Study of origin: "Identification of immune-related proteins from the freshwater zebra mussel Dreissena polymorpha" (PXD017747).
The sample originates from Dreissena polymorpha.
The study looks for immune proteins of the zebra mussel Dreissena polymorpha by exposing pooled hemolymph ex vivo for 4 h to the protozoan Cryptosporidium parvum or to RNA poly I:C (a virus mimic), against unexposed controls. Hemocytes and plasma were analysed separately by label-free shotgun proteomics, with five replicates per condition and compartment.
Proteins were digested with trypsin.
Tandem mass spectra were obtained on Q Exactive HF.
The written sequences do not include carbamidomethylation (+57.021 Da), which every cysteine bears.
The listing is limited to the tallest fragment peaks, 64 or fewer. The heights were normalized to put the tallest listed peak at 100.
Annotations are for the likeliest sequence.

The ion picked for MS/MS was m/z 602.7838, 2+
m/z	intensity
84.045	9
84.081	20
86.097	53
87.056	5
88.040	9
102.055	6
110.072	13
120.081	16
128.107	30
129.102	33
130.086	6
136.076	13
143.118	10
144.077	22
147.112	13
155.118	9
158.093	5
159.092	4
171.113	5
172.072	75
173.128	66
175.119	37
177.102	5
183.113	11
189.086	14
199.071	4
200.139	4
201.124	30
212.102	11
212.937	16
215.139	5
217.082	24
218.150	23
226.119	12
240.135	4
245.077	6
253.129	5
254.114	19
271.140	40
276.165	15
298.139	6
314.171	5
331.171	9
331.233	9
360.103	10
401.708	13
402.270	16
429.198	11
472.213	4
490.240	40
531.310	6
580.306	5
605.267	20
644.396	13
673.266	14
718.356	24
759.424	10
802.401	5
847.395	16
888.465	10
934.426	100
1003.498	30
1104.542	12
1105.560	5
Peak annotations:
175.119 → y1
490.240 → y3
605.267 → y4
718.356 → y5
847.395 → y6
934.426 → y7
172.072 → b2
271.140 → b3
158.093 → y1-17
253.129 → b3-18
254.114 → b3-17
87.056 → a1
144.077 → a2
189.086 → int SE-28
199.071 → int SE-18
217.082 → int SE
84.045 → immonium E-18
86.097 → immonium L/I
88.040 → immonium D
102.055 → immonium E
159.092 → immonium W
Sequence: NGVSEIDWER
Posterior probability: 99%
Not ruled out: -
Elemental formula: C51H77N15O19
Mass error: +0.9 ppm
Intensity explained: 48%
Backbone bonds with an ion: 7 of 9
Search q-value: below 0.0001
Organism: Dreissena polymorpha
Order not shown by the fragments: N1-G2, W8-E9
Likely also present: VTDEDLEAIAK [z=2] - y1 147.112, b2 201.124, y2 218.150, y3 331.233, y4 402.270, y5 531.310, y6 644.396, y7 759.424, y8 888.465, y9 1003.498, y10 1104.542